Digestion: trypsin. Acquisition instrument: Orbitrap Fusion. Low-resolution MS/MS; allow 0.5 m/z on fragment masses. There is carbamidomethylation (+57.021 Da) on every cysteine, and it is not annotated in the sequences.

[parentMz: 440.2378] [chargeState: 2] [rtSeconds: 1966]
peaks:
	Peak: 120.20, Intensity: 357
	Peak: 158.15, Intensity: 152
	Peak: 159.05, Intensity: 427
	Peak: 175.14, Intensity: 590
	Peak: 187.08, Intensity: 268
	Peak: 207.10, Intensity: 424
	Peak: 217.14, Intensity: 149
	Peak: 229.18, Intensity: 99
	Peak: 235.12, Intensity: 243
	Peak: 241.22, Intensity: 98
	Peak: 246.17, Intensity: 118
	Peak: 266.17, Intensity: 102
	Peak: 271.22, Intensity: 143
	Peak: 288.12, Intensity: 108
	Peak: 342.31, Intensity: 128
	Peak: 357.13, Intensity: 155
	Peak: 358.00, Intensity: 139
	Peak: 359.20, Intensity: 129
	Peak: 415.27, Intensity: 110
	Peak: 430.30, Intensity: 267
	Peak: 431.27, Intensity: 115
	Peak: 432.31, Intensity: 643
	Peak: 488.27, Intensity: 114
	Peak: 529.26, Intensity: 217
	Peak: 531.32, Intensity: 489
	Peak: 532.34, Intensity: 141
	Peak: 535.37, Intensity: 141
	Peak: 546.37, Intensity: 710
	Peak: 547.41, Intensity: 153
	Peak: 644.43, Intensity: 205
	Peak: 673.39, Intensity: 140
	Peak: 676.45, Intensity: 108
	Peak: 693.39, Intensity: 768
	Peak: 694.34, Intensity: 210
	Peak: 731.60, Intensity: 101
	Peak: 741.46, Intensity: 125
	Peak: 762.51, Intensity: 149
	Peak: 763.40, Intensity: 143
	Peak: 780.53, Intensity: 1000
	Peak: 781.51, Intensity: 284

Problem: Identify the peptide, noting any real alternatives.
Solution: VSFNGSIR
Posterior probability: 0.99

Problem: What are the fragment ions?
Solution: 120.20 = immonium F; 158.15 = y1-NH3; 159.05 = a2; 175.14 = y1; 187.08 = b2; 271.22 = y2-NH3; 288.12 = y2; 415.27 = y4-NH3; 430.30 = b4-H2O; 432.31 = y4; 488.27 = b5-NH3; 529.26 = y5-NH3; 546.37 = y5; 547.41 = y5 isotope; 693.39 = y6; 694.34 = y6 isotope; 780.53 = y7; 781.51 = y7 isotope